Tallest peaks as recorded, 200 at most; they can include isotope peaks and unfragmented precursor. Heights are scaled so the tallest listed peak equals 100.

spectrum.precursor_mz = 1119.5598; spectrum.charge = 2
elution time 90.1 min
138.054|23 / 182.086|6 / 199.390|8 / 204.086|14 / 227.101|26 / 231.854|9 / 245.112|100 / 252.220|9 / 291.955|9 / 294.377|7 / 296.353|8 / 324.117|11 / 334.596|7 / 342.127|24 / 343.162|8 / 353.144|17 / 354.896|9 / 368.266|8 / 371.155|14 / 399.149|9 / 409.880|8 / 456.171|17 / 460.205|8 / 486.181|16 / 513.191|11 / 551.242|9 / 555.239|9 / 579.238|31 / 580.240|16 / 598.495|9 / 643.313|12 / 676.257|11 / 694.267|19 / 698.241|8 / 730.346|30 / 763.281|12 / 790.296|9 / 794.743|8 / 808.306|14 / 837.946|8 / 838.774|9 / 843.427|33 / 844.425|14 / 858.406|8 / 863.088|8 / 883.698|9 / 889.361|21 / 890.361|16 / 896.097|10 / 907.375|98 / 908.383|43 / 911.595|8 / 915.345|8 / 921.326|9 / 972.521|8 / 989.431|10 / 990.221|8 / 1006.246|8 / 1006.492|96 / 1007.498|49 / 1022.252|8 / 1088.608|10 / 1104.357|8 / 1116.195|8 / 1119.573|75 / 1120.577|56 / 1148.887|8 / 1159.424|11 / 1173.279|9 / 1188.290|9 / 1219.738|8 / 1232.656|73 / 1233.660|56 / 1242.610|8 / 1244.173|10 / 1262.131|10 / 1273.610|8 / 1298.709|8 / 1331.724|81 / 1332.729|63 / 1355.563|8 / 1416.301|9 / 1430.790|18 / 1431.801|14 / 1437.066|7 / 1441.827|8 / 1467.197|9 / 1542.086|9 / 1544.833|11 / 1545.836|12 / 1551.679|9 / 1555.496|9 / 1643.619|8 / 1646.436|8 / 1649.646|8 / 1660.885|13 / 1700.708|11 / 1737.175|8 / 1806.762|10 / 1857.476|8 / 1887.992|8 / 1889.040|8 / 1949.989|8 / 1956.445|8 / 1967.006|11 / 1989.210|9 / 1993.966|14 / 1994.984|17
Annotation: 227.101 is y2-H2O, 245.112 is y2, 342.127 is y3-NH3, 353.144 is b4, 371.155 is int(SGPE), 399.149 is y4-NH3, 456.171 is int(PEDN), 551.242 is a6, 555.239 is int(PEDNV), 579.238 is b6, 580.240 is b6 isotope, 643.313 is y6, 676.257 is b7-H2O, 694.267 is b7, 730.346 is y7, 790.296 is b8-H2O, 808.306 is b8, 843.427 is y8, 844.425 is y8 isotope, 889.361 is b9-H2O, 890.361 is b9-H2O isotope, 907.375 is b9, 908.383 is b9 isotope, 1006.492 is y9, 1007.498 is y9 isotope, 1232.656 is y11, 1233.660 is y11 isotope, 1331.724 is y12, 1332.729 is y12 isotope, 1430.790 is y13, 1431.801 is y13 isotope, 1544.833 is y14, 1545.836 is y14 isotope
Assignment: (pyro)-QPSGPEDNVVIIYLSRAGNPE (confidence 0.99)
Chemical formula: C98H152N26O34
Calculated monoisotopic mass: 2237.0964 Da
Mass error: +3.9 ppm
Intensity explained: 57%
Bonds covered: 11 of 20
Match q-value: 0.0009
Protein: Immunoglobulin superfamily containing leucine-rich repeat protein (ISLR, O14498)
Residues: 377-397
Stretches of unproven order: Q1-G4, P5-E6, R16-N19, P20-E21

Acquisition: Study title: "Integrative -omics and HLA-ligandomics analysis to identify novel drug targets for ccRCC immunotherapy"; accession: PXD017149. The sample comes from Homo sapiens. The experiment did not involve protease digestion of the sample. Instrument: LTQ Orbitrap; fragmentation: HCD.